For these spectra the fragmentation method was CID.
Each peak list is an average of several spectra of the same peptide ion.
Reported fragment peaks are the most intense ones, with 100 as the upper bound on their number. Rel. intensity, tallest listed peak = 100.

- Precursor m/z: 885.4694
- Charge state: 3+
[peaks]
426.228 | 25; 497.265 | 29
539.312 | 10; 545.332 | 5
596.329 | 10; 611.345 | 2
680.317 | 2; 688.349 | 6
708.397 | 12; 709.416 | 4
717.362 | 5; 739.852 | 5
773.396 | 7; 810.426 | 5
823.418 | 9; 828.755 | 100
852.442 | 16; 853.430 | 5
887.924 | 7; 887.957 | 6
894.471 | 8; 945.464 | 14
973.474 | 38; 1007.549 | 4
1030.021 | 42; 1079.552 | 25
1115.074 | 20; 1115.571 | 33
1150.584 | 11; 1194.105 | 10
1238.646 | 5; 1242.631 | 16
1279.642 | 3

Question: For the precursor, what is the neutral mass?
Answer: The value is 2653.386 Da, the product of (m/z − 1.00728) and 3.

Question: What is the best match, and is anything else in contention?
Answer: VAPSAAVIGDVEIGHGSSIWYGSILR
Probability: 0.99

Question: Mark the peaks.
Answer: 828.755 y24+++ | 1030.021 y19++ | 973.474 y18++ | 1115.571 y21++ isotope | 497.265 b6 | 426.228 b5 | 1079.552 y20++ | 1115.074 y21++ | 1242.631 y24++ | 852.442 y25+++ | 708.397 y6 | 1150.584 y22++ | 539.312 PSAAVI internal | 1194.105 y23++ | 596.329 b7 | 894.471 y7 | 773.396 y14++ | 688.349 y12++ | 545.332 y5 | 1238.646 y11 | 1007.549 y8 | 709.416 b8